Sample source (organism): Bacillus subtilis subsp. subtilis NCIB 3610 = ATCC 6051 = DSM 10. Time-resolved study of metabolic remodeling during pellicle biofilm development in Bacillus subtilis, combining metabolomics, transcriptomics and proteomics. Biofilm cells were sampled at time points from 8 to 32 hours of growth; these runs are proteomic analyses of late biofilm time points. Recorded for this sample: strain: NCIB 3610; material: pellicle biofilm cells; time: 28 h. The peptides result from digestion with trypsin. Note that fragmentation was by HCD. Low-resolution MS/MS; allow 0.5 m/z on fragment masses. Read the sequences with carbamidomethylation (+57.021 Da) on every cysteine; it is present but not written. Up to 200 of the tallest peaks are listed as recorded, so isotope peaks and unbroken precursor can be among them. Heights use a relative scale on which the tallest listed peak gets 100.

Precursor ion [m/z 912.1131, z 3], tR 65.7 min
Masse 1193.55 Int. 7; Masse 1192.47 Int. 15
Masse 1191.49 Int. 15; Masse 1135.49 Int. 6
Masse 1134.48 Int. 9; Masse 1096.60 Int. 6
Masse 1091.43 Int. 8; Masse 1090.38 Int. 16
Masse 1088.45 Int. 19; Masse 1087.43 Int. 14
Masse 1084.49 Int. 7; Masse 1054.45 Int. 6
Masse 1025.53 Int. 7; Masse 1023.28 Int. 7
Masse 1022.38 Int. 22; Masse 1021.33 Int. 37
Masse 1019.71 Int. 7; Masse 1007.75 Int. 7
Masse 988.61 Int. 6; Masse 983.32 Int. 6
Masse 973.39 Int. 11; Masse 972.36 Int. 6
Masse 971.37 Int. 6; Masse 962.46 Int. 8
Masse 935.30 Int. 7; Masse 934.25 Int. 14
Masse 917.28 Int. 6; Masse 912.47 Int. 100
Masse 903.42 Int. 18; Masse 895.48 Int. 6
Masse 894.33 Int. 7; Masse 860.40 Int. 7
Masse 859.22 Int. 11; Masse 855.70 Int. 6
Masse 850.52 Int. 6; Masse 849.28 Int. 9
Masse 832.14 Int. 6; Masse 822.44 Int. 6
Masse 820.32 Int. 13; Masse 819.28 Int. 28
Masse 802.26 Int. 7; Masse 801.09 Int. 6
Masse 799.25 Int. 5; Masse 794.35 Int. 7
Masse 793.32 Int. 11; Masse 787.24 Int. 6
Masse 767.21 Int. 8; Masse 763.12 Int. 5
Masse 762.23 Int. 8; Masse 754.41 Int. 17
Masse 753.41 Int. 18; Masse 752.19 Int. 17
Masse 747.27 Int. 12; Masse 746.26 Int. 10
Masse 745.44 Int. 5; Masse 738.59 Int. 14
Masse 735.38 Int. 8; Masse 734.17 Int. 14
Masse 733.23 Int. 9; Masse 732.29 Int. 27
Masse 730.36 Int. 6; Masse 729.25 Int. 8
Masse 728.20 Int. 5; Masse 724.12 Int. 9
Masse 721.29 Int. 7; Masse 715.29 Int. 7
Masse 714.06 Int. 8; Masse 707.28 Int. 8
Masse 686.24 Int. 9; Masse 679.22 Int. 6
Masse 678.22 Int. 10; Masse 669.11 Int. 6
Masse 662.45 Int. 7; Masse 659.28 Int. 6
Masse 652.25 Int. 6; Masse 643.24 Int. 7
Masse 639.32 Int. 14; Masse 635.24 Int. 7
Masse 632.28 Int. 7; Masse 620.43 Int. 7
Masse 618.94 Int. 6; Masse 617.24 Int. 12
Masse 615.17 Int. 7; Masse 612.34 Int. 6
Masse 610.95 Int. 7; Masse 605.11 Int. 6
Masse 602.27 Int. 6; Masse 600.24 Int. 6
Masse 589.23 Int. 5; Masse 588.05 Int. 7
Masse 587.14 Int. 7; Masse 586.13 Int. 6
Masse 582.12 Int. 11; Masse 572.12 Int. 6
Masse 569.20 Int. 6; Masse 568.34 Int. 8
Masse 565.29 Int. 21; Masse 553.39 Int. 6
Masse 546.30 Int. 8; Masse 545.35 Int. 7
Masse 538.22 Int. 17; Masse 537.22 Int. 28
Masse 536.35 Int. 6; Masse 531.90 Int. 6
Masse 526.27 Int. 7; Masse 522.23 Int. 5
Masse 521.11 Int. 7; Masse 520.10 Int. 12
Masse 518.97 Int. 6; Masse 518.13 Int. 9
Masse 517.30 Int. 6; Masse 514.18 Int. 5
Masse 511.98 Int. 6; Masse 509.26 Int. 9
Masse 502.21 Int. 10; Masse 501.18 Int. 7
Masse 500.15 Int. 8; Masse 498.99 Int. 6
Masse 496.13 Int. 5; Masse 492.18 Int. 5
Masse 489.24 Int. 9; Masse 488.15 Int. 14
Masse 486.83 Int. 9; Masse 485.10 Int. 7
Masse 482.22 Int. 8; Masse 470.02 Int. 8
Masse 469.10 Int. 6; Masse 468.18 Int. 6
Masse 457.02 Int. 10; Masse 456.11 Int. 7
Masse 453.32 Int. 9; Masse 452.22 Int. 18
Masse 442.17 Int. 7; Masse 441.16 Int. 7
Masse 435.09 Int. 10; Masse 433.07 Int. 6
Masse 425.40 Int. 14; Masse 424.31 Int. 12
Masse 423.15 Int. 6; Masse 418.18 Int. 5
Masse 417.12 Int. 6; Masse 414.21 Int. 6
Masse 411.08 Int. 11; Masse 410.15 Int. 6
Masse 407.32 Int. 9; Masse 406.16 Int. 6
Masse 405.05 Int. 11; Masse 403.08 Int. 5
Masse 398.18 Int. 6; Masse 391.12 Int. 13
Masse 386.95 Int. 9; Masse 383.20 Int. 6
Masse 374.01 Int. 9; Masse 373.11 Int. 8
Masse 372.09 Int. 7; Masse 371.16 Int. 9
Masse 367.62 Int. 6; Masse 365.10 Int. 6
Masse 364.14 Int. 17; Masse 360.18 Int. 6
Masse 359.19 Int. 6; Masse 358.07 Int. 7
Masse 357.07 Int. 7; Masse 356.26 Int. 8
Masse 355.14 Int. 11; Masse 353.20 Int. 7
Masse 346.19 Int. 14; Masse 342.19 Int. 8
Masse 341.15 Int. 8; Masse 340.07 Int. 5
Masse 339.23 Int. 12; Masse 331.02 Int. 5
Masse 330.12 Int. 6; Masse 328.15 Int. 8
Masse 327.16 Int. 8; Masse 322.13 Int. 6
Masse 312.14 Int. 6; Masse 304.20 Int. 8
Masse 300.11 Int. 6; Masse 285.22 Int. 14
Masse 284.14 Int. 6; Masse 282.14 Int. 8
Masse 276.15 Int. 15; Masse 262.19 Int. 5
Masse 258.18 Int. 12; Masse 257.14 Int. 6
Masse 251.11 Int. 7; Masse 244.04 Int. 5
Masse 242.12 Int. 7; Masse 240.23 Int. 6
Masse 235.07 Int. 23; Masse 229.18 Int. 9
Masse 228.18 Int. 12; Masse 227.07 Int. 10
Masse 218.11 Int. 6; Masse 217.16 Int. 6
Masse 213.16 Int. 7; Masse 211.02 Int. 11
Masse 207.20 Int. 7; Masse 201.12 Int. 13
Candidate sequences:
  YAESMGLPIAGIIINGISDSPDEDEK (prob. 0.99)
Modified residues: none | Error: +4.4 ppm | Intensity explained: 16% | Cleavages seen: 15 of 25 | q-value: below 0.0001 | Neutral mass: 2733.317 Da | Order taken from the database: Y1-A2, S4-M5, G6-P8, A10-N15, E25-K26
Peak identities: b2 235.07 | y2 276.15 | b3 364.14 | y3 391.12 | y4 520.10 | b5 582.12 | y5 635.24 | y6 732.29 | y6 isotope 733.23 | y7 819.28 | y7 isotope 820.32 | b8 849.28 | y8 934.25 | y8 isotope 935.30 | b9 962.46 | y9 1021.33 | y9 isotope 1022.38 | y10 1134.48 | y10 isotope 1135.49 | y11 1191.49